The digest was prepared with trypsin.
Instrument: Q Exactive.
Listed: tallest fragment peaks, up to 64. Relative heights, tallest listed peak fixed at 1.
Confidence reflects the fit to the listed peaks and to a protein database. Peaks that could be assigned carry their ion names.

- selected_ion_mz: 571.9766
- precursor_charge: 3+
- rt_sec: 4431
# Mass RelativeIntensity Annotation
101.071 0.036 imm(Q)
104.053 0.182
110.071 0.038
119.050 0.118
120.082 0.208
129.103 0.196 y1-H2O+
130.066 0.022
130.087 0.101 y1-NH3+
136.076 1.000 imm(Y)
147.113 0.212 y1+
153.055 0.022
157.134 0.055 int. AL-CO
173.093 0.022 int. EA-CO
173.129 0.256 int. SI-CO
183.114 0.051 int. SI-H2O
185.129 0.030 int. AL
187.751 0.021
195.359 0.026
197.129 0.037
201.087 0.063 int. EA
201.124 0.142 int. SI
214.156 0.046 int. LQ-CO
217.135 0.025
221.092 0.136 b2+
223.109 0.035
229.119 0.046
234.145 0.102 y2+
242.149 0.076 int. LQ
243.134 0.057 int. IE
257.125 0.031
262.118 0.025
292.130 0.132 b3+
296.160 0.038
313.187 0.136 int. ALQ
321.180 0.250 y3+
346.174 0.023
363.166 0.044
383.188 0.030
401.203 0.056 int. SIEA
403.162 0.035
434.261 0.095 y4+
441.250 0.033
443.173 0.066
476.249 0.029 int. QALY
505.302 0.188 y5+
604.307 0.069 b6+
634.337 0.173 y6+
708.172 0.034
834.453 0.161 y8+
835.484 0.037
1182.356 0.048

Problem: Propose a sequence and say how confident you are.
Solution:
#1 YGALQALYSIEALSSK | 99%

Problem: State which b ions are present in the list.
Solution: b2, b3 and b6.

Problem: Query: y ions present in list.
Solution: y1, y2, y3, y4, y5, y6 and y8.

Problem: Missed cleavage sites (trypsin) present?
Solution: No missed cleavages.